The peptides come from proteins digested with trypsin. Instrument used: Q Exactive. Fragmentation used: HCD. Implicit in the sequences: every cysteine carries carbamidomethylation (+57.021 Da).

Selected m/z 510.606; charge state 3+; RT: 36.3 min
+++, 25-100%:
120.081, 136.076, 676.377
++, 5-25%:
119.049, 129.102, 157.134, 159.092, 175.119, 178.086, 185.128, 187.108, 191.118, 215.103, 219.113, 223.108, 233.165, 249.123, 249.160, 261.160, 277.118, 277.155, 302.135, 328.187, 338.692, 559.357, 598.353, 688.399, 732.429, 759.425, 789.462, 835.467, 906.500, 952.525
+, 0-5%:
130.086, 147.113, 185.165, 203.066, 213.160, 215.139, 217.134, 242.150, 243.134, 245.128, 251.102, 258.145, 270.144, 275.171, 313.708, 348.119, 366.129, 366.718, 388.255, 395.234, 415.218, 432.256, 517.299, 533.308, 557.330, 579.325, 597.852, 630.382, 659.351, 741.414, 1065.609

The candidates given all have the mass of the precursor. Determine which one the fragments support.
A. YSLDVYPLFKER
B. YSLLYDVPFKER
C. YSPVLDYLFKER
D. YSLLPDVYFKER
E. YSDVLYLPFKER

Best fit: E
Matching b and y ions: 7 for A, 6 for B, 4 for C, 4 for D and 12 for E.

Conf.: very high, 99%
Peak labels:
120.081  immonium F
136.076  immonium Y
175.119  y1
185.165  internal VL-CO
187.108  internal DV-CO
203.066  internal SD
213.160  internal VL
215.103  internal DV
217.134  internal PF-CO
223.108  a2
245.128  internal PF
249.160  internal LY-CO
251.102  b2
258.145  internal KE
277.155  internal LY
302.135  internal SDV
328.187  internal DVL
338.692  y5²⁺
348.119  b3-H2O
366.129  b3
395.234  y6²⁺
415.218  internal SDVL
432.256  y3
533.308  y8²⁺
579.325  y4
659.351  y5-NH3
676.377  y5
789.462  y6
952.525  y7
1065.609  y8
Probably co-isolated: IAFESALLR, charge 2, m/z 510.30; its peaks: b2 185.128, y5 559.357, y6 688.399, y7 835.467, y8 906.500